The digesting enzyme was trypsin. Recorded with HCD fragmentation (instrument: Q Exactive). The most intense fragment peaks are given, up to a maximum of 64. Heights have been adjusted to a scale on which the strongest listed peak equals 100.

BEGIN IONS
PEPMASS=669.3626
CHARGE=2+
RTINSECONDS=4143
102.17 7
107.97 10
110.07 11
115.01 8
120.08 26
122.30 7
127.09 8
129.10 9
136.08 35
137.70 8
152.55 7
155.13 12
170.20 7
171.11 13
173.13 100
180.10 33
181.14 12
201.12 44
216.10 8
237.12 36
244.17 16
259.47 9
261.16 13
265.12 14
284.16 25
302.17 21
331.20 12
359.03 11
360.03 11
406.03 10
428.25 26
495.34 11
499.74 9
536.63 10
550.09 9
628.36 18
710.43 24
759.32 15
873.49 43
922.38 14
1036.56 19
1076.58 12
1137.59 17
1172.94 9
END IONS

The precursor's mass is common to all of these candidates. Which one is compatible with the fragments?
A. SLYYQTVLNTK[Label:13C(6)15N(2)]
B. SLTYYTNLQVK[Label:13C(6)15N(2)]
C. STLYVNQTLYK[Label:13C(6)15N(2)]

B fits best. Matched fragment ions of the b and y series: 3 for A, 8 for B and 4 for C.

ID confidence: 0.99
What each peak is: 136.08: imm(Y), 155.13: y1, 173.13: a2, 201.12: b2, 216.10: internal-TN, 237.12: internal-TY-CO, 265.12: internal-TY, 284.16: b3-H2O, 302.17: b3, 495.34: y4, 710.43: y6, 873.49: y7, 1036.56: y8, 1137.59: y9